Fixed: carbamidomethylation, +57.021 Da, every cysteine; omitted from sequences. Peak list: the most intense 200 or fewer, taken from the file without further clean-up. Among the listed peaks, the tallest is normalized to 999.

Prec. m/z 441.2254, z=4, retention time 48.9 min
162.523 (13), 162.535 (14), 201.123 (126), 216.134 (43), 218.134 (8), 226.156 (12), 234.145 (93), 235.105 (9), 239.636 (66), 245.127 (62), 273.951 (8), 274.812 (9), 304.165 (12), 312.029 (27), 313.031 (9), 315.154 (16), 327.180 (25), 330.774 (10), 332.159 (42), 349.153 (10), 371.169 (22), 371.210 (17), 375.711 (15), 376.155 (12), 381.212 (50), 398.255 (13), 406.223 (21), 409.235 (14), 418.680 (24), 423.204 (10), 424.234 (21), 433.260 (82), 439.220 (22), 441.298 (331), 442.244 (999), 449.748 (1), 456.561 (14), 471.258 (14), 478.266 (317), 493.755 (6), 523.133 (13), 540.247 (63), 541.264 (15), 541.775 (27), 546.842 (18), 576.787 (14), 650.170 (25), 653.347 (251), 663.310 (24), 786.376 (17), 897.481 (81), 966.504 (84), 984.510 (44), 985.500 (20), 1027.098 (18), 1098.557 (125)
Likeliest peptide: KPSKPDPFSNADPFSK
Confidence: 0.99
Next best: none
Formula: C80H120N20O25 | Monoisotopic mass: 1760.8733 Da | Share of listed intensity explained: 32% | Cleavages seen: 9 of 15 | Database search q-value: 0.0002
Labelled peaks: 234.145 -> y2, 381.212 -> y3, 478.266 -> y4, 239.636 -> y4(2+), 226.156 -> b2, 327.180 -> b6(2+), 375.711 -> b7(2+), 897.481 -> b8, 984.510 -> b9, 1098.557 -> b10, 216.134 -> y2-H2O, 966.504 -> b9-H2O, 541.264 -> b10-NH3(2+), 576.787 -> b11-NH3(2+), 235.105 -> int FS, 245.127 -> int PF, 332.159 -> int PFS, 349.153 -> int FSN

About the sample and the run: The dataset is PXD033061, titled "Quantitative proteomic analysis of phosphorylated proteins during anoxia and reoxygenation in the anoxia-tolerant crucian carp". The specimen is from Carassius carassius. Brain tissue lysed, acetone-precipitated, reduced, alkylated and trypsin-digested; phosphopeptides enriched on TiO2; nano-LC C18 50 cm, 180 min gradient; Q Exactive data-dependent top-10 HCD, label-free quantitation. Sample conditions: material: brain; extract: phosphopeptides (TiO2 enrichment). Digestion was done with trypsin. What were the spectra measured on? Q Exactive.